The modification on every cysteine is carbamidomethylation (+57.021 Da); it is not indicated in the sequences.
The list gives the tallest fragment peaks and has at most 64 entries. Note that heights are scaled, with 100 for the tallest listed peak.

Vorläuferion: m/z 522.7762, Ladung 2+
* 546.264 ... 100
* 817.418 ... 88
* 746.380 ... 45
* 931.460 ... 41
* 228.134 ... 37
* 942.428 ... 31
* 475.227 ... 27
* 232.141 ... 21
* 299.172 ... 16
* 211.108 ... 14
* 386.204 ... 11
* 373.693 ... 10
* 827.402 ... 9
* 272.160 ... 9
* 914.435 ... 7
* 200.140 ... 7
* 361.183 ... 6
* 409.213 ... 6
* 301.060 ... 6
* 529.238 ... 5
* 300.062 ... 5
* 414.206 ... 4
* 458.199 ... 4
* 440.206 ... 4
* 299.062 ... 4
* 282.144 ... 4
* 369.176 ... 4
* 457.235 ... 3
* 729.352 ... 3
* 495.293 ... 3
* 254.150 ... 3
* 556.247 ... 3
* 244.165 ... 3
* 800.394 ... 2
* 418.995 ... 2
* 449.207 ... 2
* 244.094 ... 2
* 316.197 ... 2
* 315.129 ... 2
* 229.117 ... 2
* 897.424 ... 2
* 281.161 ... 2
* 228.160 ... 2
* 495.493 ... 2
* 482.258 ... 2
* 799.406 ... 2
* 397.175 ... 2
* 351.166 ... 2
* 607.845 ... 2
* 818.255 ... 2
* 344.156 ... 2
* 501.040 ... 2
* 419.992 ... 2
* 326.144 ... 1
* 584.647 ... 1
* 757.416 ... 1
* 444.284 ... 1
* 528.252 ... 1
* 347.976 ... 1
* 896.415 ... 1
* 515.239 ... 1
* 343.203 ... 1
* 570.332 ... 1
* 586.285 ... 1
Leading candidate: INAK[+72.0211]ANEGR 0.75
Neutral mass: 1043.538 Da
Peak identities: 200.140 [a2]; 211.108 [b2-NH3]; 228.134 [b2]; 232.141 [y2]; 244.094 [int(NE)]; 244.165 [int(AK[+72.0211]-CO)]; 272.160 [int(AK[+72.0211])]; 281.161 [b3-H2O]; 282.144 [b3-NH3]; 299.172 [b3]; 315.129 [int(ANE)]; 344.156 [y3-NH3]; 361.183 [y3]; 373.693 [y6++]; 386.204 [int(NAK[+72.0211])]; 409.213 [y7++]; 458.199 [y4-NH3]; 475.227 [y4]; 482.258 [b4-NH3]; 528.252 [y5-H2O]; 529.238 [y5-NH3]; 546.264 [y5]; 729.352 [y6-NH3]; 746.380 [y6]; 799.406 [y7-H2O]; 800.394 [y7-NH3]; 817.418 [y7]; 914.435 [y8-NH3]; 931.460 [y8]

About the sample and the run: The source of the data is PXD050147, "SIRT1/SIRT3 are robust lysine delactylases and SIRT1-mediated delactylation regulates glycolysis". The sample comes from Homo sapiens. The peptides result from digestion with trypsin. Run on Q Exactive HF, fragmented with HCD.